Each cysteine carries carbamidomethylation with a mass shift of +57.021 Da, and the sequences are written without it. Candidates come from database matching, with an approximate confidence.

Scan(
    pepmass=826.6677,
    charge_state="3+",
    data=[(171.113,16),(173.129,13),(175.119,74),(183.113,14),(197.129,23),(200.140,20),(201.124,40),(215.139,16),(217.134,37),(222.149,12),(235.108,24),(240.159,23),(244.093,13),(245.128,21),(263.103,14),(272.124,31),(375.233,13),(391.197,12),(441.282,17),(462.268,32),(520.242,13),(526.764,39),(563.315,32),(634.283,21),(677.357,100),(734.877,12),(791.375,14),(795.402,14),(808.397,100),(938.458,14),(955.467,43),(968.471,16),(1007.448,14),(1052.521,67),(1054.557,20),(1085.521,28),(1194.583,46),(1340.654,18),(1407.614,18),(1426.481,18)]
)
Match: GVDFESSEDDDDDPFMNTSSLR (good, 90%)
Molecular formula: C101H148N26O45S | Precursor mass error: +0.0 ppm | Explained intensity: 65% | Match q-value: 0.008 | Source protein: Double-strand break repair protein MRE11 (MRE11, P49959) | Species: Homo sapiens | Observed mass: 2476.981 Da
Explained peaks: 173.129 SL-CO internal | 175.119 y1 | 183.113 SL-H2O internal | 201.124 SL internal | 217.134 PF-CO internal | 235.108 DF-CO internal | 245.128 PF internal | 263.103 DF internal | 272.124 b3 | 375.233 y3 | 462.268 y4 | 526.764 y9^2+ | 563.315 y5 | 677.357 y6 | 791.375 y7-NH3 | 808.397 y7 | 955.467 y8 | 1052.521 y9 | 1426.481 b13

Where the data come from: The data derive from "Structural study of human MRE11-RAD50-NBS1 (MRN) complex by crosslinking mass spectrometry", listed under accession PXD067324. Species of origin: Homo sapiens. Crosslinking mass spectrometry of purified recombinant human MRE11-RAD50-NBS1 (MRN) complex bound to DNA in the presence of ATM, to support cryo-EM structural models of DNA end sensing. One crosslinked gel sample was injected twice with two stepped collision energy settings. Sample details: material: purified recombinant MRN complex with ATM and DNA; strain: Expi293F (expression host); treatment: BS3 crosslinking with 80 bp dsDNA, ATP and ATM; extract: in-gel trypsin digest. The digestion used trypsin. Mass spectrometer: Orbitrap Exploris 480. Fragments with a clear isotope pattern were recalculated as singly charged ions.